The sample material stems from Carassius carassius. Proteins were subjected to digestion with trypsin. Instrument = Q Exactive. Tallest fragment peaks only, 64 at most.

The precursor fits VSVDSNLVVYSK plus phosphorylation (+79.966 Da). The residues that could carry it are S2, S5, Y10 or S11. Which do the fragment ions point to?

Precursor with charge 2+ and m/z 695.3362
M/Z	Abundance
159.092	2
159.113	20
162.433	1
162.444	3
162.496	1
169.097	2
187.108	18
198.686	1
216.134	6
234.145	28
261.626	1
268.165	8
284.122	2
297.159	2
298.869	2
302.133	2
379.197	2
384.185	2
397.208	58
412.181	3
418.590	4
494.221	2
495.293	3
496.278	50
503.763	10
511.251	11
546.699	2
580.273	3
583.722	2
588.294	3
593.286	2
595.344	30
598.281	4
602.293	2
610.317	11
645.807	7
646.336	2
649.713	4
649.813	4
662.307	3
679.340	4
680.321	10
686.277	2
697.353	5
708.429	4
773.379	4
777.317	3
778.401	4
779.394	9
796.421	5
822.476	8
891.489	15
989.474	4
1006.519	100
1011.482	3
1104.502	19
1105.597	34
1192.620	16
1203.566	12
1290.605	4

b2 at 187.108, y9 at 1104.502 and y10 at 1203.566 can be explained by S5 but not by S2. It is S5, and not Y10, that fits y3 at 397.208, y4 at 496.278 and y5 at 595.344. Placement on S5 fits y3 at 397.208, y4 at 496.278 and y5 at 595.344; placement on S11 does not. VSVDS[Phospho]NLVVYSK, with S5 as the site.

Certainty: 0.99
Peaks accounted for: 159.113 a2, 169.097 b2-H2O, 187.108 b2, 216.134 y2-H2O, 234.145 y2, 268.165 b3-H2O, 284.122 int(SVD-H2O), 302.133 int(SVD), 379.197 y3-H2O, 397.208 y3, 496.278 y4, 503.763 y9-H3PO4++, 593.286 y10-H2O++, 595.344 y5, 602.293 y10++, 645.807 y11++, 697.353 b7-H3PO4, 708.429 y6, 777.317 b7-H2O, 796.421 b8-H3PO4, 822.476 y7, 891.489 y8-H3PO4, 989.474 y8, 1006.519 y9-H3PO4, 1104.502 y9, 1105.597 y10-H3PO4, 1192.620 y11-H3PO4, 1203.566 y10, 1290.605 y11